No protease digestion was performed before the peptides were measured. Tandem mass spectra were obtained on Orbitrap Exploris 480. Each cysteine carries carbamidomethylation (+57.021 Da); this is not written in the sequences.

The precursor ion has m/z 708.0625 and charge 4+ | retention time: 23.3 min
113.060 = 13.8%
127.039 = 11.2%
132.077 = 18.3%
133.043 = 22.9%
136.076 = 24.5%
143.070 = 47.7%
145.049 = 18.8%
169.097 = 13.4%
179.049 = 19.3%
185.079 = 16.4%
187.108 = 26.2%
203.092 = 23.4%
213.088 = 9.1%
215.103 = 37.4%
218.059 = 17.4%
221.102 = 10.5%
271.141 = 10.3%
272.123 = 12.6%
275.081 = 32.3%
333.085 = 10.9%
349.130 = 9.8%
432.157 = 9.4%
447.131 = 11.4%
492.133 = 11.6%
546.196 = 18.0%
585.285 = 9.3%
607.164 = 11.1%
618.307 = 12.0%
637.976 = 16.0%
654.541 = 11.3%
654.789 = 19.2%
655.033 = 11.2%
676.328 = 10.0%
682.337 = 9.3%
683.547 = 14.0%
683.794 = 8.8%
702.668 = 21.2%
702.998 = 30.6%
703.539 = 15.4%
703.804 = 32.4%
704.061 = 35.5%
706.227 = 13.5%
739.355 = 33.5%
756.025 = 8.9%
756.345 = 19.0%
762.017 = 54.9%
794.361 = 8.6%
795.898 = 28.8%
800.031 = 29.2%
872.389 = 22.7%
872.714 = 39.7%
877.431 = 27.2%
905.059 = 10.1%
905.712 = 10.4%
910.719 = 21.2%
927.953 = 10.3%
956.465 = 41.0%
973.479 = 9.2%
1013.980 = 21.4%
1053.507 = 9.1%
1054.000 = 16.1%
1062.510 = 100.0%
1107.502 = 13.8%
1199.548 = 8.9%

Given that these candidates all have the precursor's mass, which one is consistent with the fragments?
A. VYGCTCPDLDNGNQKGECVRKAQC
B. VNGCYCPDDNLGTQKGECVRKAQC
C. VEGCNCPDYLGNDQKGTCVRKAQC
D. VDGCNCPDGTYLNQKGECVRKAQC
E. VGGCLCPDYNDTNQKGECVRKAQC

D, peptide VDGCNCPDGTYLNQKGECVRKAQC.

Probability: 99%
Fragment annotation:
- 133.043: Imm-C(cam)
- 136.076: Imm-Y
- 179.049: y1
- 187.108: a2
- 213.088: internal PD
- 215.103: b2
- 218.059: internal GC
- 272.123: b3
- 275.081: internal CN
- 333.085: internal DGC
- 432.157: b4
- 447.131: internal DGCN
- 492.133: internal GCNC
- 546.196: b5
- 585.285: y14³⁺
- 618.307: y10²⁺
- 637.976: y16³⁺
- 654.541: y22⁴⁺
- 654.789: y22⁴⁺+i
- 676.328: y17³⁺
- 682.337: y11²⁺
- 703.804: prec-NH3⁴⁺
- 704.061: prec-NH3⁴⁺+i
- 706.227: b6
- 739.355: y12²⁺
- 762.017: y19³⁺
- 795.898: y13²⁺
- 800.031: y20³⁺
- 872.389: y22³⁺
- 877.431: y14²⁺
- 910.719: y23³⁺
- 927.953: y15²⁺
- 956.465: y16²⁺
- 1013.980: y17²⁺
- 1053.507: y18-H2O²⁺
- 1054.000: y18-NH3²⁺
- 1062.510: y18²⁺
- 1107.502: y9
- 1199.548: y20²⁺